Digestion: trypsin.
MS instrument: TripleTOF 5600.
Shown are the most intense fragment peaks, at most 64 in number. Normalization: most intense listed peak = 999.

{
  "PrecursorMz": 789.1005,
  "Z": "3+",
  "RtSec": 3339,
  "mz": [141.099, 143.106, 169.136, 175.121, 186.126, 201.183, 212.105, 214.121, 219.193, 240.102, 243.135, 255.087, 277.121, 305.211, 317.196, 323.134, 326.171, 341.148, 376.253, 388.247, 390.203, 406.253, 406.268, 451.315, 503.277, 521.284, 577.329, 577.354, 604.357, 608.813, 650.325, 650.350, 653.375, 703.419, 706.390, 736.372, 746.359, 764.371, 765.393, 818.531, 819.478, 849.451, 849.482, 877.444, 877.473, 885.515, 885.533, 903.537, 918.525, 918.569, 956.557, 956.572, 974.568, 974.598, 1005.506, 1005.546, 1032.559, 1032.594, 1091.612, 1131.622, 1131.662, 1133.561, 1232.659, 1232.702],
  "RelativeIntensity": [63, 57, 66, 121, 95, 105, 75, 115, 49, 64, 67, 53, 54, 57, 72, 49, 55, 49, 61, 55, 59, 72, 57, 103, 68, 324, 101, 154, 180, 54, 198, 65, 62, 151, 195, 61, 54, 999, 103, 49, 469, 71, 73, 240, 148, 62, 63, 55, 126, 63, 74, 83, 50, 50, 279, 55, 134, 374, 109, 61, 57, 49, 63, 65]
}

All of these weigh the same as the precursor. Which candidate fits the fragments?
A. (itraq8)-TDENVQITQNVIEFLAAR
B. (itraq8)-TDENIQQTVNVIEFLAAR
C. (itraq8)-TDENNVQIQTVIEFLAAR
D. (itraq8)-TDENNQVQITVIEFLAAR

B
Totals of matched b and y ions: 11 for A, 16 for B, 10 for C and 10 for D.

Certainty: very high
Fragment annotation: y1 (175.12), internal-VN (214.12), internal-IE (243.14), intact tag (305.21), y3 (317.20), internal-IEF (390.20), b1 (406.25), b2-H2O (503.28), b2 (521.28), y5 (577.35), b3 (650.33), y6 (706.39), b4-H2O (746.36), b4 (764.37), y7 (819.48), y15-H2O^2+ (849.48), b5 (877.44), y8 (918.53), b6 (1005.51), y9 (1032.59), y10 (1131.66), b7 (1133.56), y11 (1232.70)